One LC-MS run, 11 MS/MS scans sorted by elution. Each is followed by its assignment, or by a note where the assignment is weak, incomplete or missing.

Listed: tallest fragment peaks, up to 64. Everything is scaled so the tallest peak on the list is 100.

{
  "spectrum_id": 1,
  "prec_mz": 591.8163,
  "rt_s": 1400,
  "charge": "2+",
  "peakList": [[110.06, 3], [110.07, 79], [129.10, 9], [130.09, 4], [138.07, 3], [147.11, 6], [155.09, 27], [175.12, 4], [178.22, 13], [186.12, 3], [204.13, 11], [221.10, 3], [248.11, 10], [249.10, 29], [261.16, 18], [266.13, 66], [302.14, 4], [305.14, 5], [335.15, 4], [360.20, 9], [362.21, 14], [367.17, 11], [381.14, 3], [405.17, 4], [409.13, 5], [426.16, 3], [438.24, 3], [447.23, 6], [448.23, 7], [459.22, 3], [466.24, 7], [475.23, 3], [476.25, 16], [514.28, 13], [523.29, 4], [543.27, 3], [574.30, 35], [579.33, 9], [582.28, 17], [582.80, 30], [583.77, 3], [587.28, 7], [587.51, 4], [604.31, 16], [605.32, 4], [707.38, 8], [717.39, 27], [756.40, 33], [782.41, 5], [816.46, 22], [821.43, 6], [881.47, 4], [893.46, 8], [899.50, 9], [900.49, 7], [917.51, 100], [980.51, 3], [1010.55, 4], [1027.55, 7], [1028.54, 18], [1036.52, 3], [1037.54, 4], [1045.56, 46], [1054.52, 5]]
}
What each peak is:
- y1, 147.11
- y2, 204.13
- y3, 261.16
- y4, 362.21
- y5, 476.25
- y6, 604.31
- y7, 717.39
- y8, 816.46
- y9, 917.51
- y10, 1045.56
- y10++, 523.29
- b2, 266.13
- b3, 367.17
- b4, 466.24
- b5, 579.33
- b6, 707.38
- b7, 821.43
- b10, 1036.52
- y1-H2O, 129.10
- y1-NH3, 130.09
- y2-H2O, 186.12
- y5-NH3, 459.22
- y6-NH3, 587.28
- y9-H2O, 899.50
- y9-NH3, 900.49
- y10-H2O, 1027.55
- y10-NH3, 1028.54
- y10-H2O++, 514.28
- b2-H2O, 248.11
- b2-NH3, 249.10
- b4-H2O, 448.23
- immonium H, 110.07
Candidate sequences:
1. HQTVLQNTGGK | 0.75
Observed mass: 1181.618 Da

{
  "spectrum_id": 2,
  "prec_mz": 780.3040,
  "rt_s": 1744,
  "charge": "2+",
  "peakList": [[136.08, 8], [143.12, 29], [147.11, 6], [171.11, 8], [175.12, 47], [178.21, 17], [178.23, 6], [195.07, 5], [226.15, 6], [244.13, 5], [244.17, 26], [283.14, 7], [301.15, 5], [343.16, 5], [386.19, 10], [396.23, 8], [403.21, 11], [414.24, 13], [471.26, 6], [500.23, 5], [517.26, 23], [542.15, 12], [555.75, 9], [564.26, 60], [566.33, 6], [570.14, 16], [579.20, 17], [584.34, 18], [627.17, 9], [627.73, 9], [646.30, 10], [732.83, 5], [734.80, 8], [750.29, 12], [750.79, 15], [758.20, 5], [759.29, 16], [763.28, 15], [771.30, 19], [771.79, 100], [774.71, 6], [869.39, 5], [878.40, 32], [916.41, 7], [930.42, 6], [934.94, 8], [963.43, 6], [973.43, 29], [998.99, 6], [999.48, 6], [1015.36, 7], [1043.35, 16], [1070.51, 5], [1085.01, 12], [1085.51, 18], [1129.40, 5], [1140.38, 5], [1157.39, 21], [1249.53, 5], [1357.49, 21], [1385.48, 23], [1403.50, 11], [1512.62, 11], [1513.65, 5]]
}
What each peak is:
- y1, 175.12
- y3, 403.21
- y4, 517.26
- y5, 646.30
- y9++, 564.26
- b4, 570.14
- b5, 627.17
- b8, 1043.35
- b9, 1157.39
- b9++, 579.20
- b10++, 627.73
- b11, 1385.48
- y3-NH3, 386.19
- y4-NH3, 500.23
- y7-NH3, 916.41
- y8-NH3, 973.43
- y9-NH3++, 555.75
- a4, 542.15
- a8, 1015.36
- a9, 1129.40
- a11, 1357.49
- prec-H2O++, 771.30
- prec-NH3++, 771.79
Candidate sequences:
1. C(+39.99)C(+57.02)EHGMRENPMR | 0.75
Observed mass: 1558.593 Da

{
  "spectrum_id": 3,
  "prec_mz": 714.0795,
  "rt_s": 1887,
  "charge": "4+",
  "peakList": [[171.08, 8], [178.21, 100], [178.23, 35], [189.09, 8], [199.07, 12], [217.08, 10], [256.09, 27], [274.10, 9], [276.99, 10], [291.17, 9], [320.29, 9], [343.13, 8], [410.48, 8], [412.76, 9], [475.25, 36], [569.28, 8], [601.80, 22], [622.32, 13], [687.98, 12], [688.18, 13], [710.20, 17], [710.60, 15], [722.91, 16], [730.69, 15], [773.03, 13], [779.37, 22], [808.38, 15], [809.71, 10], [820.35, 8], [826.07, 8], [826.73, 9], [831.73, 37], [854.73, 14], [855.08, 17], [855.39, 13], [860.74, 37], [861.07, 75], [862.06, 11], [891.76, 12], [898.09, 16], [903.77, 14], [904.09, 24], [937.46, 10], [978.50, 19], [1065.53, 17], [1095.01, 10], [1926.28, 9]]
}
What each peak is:
- y3, 291.17
- y5, 475.25
- y6, 622.32
- y10, 978.50
- y11, 1065.53
- y12++, 601.80
- y24+++, 831.73
- y25+++, 860.74
- y26+++, 903.77
- b3, 274.10
- b3-H2O, 256.09
- b4-H2O, 343.13
- y25+++ iso1, 861.07
Candidate sequences:
1. GSESGTFTNTKETSSHHSGVAEFPSSGK | 0.90
Intensity explained: 38%; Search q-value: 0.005; Observed mass: 2852.289 Da; Stretches of unproven order: G1-S2, G5-H16, G19-E22, P24-S25, S26-K28

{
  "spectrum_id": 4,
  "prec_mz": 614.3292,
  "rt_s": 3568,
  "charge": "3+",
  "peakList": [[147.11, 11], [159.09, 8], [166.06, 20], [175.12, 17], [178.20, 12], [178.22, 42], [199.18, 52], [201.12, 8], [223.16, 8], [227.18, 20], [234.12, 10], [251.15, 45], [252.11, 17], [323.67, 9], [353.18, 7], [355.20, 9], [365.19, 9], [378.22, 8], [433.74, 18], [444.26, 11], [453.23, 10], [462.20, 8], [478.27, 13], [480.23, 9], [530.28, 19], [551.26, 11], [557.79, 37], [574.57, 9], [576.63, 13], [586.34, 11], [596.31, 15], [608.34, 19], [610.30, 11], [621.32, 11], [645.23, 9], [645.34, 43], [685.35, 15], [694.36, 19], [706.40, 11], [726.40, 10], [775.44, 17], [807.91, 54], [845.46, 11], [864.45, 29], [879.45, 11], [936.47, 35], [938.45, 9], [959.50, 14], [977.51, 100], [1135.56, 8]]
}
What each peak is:
- y1, 147.11
- y5, 645.34
- y7, 879.45
- y8, 936.47
- y15++, 807.91
- y16++, 864.45
- y16+++, 576.63
- b2, 227.18
- b5, 478.27
- b7, 706.40
- y2-NH3, 201.12
- b9-H2O++, 444.26
- a2, 199.18
- prec-H2O+++, 608.34
- internal GGH, 252.11
- immonium W, 159.09
Candidate sequences:
1. ILGGHLDAKGSFPW(+15.99)QAK | 0.65
2. ILGGHLDAKGSFP(+15.99)WQAK | 0.10
Observed mass: 1839.966 Da

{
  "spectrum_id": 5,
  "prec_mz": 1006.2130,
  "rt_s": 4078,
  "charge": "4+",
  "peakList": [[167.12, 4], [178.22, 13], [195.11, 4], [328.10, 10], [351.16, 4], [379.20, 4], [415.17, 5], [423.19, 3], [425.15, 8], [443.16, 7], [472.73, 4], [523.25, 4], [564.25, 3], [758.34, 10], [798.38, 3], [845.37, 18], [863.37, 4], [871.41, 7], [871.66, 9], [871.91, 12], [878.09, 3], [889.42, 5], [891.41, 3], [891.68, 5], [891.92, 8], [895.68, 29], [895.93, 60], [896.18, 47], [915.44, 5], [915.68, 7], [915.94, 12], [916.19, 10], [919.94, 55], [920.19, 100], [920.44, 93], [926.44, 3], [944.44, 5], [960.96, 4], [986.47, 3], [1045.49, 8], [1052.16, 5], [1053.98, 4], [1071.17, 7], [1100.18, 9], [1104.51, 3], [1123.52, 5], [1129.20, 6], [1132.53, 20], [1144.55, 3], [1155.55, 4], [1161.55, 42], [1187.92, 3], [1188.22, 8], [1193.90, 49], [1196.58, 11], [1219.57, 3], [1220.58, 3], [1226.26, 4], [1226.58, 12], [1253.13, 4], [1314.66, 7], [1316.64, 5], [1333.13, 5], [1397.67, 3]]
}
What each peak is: no assignments
Candidate sequences: not identified
Observed mass: 4020.823 Da

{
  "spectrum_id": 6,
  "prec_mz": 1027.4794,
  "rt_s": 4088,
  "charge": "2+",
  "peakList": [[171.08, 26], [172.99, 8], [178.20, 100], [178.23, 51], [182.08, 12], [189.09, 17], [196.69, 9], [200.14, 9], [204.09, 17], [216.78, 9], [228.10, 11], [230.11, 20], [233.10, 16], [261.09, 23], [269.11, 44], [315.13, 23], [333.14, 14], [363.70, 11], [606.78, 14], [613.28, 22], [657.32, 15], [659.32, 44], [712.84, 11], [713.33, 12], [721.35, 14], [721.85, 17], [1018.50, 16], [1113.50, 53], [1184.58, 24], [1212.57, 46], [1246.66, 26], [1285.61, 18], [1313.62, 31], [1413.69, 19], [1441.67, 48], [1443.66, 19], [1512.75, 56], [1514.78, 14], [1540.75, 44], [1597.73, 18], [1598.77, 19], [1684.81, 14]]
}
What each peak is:
- y1, 182.08
- y2, 269.11
- y6, 613.28
- b2, 261.09
- b5, 659.32
- b10, 1113.50
- b11, 1212.57
- b11++, 606.78
- b12, 1313.62
- b12++, 657.32
- b13, 1441.67
- b13++, 721.35
- b14, 1540.75
- b16, 1684.81
- b13-NH3++, 712.84
- a2, 233.10
- a11, 1184.58
- a13, 1413.69
- a14, 1512.75
- internal ST-H2O, 171.08
- internal ST, 189.09
- internal TQ, 230.11
- internal GSTS, 333.14
- b13-NH3++ iso1, 713.33
- b13++ iso1, 721.85
Candidate sequences:
1. MELERPGGNEVTQVGSTSY | 0.99
Intensity explained: 63%; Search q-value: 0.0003; Observed mass: 2052.944 Da; Stretches of unproven order: M1-E2, L3-R5, P6-E10, G15-S16

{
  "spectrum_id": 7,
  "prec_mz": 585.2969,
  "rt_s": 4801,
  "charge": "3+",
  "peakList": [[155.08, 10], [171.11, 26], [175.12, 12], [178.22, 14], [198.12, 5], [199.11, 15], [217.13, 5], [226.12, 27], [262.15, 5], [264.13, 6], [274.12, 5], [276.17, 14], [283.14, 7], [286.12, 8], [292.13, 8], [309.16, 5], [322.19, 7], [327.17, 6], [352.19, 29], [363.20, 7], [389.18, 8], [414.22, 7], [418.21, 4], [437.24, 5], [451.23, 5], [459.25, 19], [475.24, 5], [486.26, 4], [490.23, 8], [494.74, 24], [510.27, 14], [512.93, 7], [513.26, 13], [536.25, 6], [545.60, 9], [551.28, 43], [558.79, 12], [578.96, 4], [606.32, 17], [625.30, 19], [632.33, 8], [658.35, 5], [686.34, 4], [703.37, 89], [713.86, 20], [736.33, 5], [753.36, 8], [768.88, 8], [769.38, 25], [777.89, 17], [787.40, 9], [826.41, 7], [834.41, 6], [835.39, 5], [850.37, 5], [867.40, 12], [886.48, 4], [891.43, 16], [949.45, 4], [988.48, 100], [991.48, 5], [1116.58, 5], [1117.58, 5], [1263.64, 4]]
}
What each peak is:
- y1, 175.12
- y2, 322.19
- y3, 459.25
- y4, 606.32
- y5, 703.37
- y5++, 352.19
- y6, 834.41
- y7, 891.43
- y8, 988.48
- y8++, 494.74
- y9, 1116.58
- y9++, 558.79
- y10, 1263.64
- y10++, 632.33
- y11++, 713.86
- y12++, 777.89
- y13++, 826.41
- y13+++, 551.28
- b2, 199.11
- b3, 327.17
- b4, 490.23
- y5-NH3, 686.34
- y12-NH3++, 769.38
- b3-H2O, 309.16
- b8-H2O++, 451.23
- a2, 171.11
- prec-H2O+++, 578.96
- internal PG, 155.08
- internal PQ-CO, 198.12
- internal PQ, 226.12
- internal QY-CO, 264.13
- internal FK, 276.17
- internal PGM, 286.12
- internal QY, 292.13
- internal PQY, 389.18
- internal KPGM, 414.22
- internal PQYF, 536.25
- y9 iso1, 1117.58
Candidate sequences:
1. TPQYFKPGMPFHFR selected as M+1 | 0.99
Intensity explained: 77%; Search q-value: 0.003; Protein's organism: Macaca mulatta; Observed mass: 1752.869 Da (M+1 peak); Stretches of unproven order: none

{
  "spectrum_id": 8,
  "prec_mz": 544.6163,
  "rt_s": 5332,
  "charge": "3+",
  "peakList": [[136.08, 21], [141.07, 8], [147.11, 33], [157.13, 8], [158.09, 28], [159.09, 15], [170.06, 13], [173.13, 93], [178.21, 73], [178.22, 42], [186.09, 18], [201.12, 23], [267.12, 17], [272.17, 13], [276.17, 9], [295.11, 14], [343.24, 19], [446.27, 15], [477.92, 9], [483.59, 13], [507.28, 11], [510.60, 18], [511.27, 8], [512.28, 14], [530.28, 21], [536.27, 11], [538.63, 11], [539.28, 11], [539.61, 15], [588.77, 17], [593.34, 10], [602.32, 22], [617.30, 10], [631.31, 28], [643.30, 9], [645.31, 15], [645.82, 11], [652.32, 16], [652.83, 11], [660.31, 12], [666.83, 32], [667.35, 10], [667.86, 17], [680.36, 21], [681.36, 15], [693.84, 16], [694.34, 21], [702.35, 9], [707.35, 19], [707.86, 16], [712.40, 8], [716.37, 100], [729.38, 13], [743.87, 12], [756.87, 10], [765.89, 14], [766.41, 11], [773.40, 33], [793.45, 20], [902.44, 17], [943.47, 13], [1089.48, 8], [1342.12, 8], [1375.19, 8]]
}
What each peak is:
- y1, 147.11
- y3, 343.24
- y11++, 617.30
- y12++, 666.83
- y13++, 716.37
- y14++, 765.89
- b2, 201.12
- y13-H2O++, 707.35
- a2, 173.13
Candidate sequences:
1. TVVVNIENPDGIPVK + a calcium ion in place of two protons (+37.947 Da) (site open) | 0.25
Observed mass: 1630.827 Da

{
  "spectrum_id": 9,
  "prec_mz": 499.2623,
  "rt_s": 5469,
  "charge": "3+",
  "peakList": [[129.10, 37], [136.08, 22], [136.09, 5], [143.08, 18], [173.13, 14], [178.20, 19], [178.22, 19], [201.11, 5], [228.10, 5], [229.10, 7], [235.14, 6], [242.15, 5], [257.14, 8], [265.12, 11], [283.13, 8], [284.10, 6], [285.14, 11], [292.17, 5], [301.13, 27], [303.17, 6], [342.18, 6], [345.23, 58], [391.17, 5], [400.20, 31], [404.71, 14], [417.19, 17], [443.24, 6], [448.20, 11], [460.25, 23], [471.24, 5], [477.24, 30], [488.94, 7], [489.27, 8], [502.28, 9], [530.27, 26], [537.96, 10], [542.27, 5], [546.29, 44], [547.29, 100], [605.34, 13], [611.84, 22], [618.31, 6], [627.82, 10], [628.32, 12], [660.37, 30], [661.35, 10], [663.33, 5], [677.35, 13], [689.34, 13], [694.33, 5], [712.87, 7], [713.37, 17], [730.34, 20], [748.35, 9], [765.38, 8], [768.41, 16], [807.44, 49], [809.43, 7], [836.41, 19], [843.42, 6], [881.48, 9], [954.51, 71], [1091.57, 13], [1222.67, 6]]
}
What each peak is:
- y3, 345.23
- y4, 460.25
- y5, 547.29
- y6, 660.37
- y7, 807.44
- y8, 954.51
- y9, 1091.57
- y9++, 546.29
- y10++, 627.82
- y11++, 677.35
- y12++, 712.87
- b2, 143.08
- b3, 242.15
- b5, 542.27
- b6, 689.34
- b7, 836.41
- a6, 661.35
- internal HF-CO, 257.14
- internal HF, 285.14
- internal YH, 301.13
- internal VYH, 400.20
- internal YHF, 448.20
- internal AVYH, 471.24
- immonium Y, 136.08
Candidate sequences:
1. AAVYHFFISDGVR(+14.02) | 0.85
Intensity explained: 57%; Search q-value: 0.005; Observed mass: 1494.765 Da; Stretches of unproven order: G11-R13

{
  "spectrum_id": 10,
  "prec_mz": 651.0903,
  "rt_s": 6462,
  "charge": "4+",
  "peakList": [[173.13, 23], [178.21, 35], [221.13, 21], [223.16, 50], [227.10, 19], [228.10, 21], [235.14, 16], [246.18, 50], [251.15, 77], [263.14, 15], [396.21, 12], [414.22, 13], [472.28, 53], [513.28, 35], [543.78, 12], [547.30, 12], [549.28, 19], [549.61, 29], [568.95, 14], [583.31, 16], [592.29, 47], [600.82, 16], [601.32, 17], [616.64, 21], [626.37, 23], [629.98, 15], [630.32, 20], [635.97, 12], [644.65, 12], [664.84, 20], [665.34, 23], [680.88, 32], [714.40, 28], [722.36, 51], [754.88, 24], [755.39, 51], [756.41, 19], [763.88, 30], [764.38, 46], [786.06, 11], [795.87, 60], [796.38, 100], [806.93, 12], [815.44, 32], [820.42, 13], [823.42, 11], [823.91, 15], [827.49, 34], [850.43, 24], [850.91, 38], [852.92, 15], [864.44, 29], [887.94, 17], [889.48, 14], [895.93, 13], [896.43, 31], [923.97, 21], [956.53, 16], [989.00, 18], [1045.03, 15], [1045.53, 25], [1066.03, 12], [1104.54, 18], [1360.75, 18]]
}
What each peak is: no assignments
Candidate sequences: no reliable match
Observed mass: 2600.332 Da

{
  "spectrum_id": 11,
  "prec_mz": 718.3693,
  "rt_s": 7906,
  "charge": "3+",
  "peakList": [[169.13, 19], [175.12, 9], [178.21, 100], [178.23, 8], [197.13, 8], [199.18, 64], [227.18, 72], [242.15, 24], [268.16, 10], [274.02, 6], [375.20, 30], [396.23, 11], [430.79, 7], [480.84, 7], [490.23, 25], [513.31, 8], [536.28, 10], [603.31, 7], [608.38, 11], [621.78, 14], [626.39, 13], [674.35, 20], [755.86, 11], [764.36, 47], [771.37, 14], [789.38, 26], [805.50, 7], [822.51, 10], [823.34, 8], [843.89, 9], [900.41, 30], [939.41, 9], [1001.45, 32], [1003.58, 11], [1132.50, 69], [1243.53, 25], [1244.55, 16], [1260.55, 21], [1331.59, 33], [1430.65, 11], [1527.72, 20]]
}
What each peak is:
- y1, 175.12
- y3, 375.20
- y4, 490.23
- y5, 603.31
- y6, 674.35
- y7, 771.37
- y8, 900.41
- y9, 1001.45
- y10, 1132.50
- y11, 1260.55
- y12, 1331.59
- y13, 1430.65
- y14, 1527.72
- y14++, 764.36
- b2, 227.18
- b6, 626.39
- b8, 822.51
- y11-NH3, 1243.53
- y11-H2O++, 621.78
- y14-NH3++, 755.86
- b6-H2O, 608.38
- b8-NH3, 805.50
- a2, 199.18
- internal PV-CO, 169.13
- internal PV, 197.13
- internal LQ, 242.15
- internal PVA, 268.16
- internal PVAQ, 396.23
Candidate sequences:
1. ILLQGTPVAQMTED(-18.01)AIDAER | 0.60
2. ILLQGTPVAQMTE(-18.01)DAIDAER | 0.25
3. ILLQGTPVAQMT(-18.01)EDAIDAER | 0.05
Observed mass: 2152.086 Da

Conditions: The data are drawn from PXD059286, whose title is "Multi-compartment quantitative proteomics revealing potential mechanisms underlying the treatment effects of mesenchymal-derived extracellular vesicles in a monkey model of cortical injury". The origin of the sample is Macaca mulatta. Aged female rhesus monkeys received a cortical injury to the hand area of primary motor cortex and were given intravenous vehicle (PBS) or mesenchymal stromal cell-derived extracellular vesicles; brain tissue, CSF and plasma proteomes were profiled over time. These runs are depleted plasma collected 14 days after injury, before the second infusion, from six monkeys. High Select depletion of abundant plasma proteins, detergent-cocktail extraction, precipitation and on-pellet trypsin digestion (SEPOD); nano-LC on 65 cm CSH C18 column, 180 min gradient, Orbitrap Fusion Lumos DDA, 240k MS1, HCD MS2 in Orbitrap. Sample conditions: material: depleted plasma; health: cortical injury of primary motor cortex; time: 14 days after injury (before second infusion). Proteins were digested with trypsin. MS instrument: Orbitrap Fusion Lumos | fragmentation: HCD.